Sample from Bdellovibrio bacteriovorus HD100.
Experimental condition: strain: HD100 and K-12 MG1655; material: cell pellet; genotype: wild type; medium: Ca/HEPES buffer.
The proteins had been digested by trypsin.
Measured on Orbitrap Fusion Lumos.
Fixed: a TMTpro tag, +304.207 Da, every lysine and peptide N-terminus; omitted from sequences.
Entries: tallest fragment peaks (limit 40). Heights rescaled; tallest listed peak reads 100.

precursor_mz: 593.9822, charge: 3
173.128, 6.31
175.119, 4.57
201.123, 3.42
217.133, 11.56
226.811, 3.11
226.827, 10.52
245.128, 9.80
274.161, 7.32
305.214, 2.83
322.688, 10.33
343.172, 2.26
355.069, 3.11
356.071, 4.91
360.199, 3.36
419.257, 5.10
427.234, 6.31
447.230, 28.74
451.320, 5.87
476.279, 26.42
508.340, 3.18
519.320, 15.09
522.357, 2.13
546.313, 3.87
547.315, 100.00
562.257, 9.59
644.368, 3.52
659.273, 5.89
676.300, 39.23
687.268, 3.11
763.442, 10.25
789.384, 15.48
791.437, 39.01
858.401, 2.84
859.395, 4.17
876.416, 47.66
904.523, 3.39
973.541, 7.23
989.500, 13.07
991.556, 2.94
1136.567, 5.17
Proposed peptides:
1) NGAPFISINDSGGAR - 99%
PTMs: only the fixed ones
Chemical formula: C70[13C]7H123N21[15N]2O25
Theoretical neutral mass: 1778.9236 Da
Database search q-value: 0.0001
Observed mass: 1778.925 Da
Order not shown by the fragments: G12-A14
Fragment annotation: 175.119 [y1]; 360.199 [y4]; 447.230 [y5]; 562.257 [y6]; 676.300 [y7]; 789.384 [y8]; 876.416 [y9]; 989.500 [y10]; 1136.567 [y11]; 419.257 [b1]; 476.279 [b2]; 547.315 [b3]; 644.368 [b4]; 791.437 [b5]; 904.523 [b6]; 991.556 [b7]; 343.172 [y4-NH3]; 659.273 [y7-NH3]; 858.401 [y9-H2O]; 859.395 [y9-NH3]; 973.541 [b7-H2O]; 519.320 [a3]; 763.442 [a5]; 173.128 [internal IS-CO]; 201.123 [internal IS]; 217.133 [internal PF-CO]; 245.128 [internal PF]; 305.214 [cleaved tag]